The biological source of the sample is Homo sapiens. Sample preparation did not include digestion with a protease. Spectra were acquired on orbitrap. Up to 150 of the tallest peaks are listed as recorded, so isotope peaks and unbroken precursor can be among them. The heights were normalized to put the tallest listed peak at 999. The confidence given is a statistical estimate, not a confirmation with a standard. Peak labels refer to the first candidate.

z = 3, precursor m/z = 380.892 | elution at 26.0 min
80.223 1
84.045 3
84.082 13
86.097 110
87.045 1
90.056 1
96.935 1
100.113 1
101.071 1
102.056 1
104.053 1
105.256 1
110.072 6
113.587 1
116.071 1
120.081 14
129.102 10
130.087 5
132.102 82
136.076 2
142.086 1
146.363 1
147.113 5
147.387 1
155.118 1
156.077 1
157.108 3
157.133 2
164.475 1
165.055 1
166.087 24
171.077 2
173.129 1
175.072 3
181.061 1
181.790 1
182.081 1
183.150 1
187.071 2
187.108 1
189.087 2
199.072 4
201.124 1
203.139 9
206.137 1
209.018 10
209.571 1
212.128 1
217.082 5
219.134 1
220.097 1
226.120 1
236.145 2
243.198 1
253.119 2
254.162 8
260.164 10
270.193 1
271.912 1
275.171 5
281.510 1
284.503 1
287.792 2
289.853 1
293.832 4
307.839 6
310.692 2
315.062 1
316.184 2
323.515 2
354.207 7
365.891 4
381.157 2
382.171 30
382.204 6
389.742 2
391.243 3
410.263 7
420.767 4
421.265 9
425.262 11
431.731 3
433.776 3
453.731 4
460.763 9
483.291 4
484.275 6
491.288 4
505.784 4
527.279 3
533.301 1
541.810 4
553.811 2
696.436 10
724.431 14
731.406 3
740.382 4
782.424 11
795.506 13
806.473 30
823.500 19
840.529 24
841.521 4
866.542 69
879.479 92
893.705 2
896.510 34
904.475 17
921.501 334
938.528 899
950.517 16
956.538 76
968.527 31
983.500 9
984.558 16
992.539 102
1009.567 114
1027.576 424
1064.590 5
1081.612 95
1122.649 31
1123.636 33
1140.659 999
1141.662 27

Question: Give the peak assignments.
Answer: 86.097: L/I immonium | 132.102: y1 | 187.071: internal DA | 187.108: internal SV | 203.139: y2 | 254.162: b2 | 310.692: b5-NH3^2 | 354.207: b6-NH3^2 | 410.263: b3 | 460.763: b8-H2O^2 | 696.436: a6 | 724.431: b6 | 731.406: y7 | 795.506: a7 | 806.473: b7-NH3 | 823.500: b7 | 921.501: b8-NH3 | 938.528: b8 | 984.558: y9 | 992.539: b9-NH3 | 1009.567: b9 | 1140.659: precursor | 1141.662: precursor 13C

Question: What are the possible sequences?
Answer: RPRARSVDAL [almost certain]

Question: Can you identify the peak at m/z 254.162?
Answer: Ion b2 is the peak at m/z 254.162: the first 2 residues (RP), charge 1+.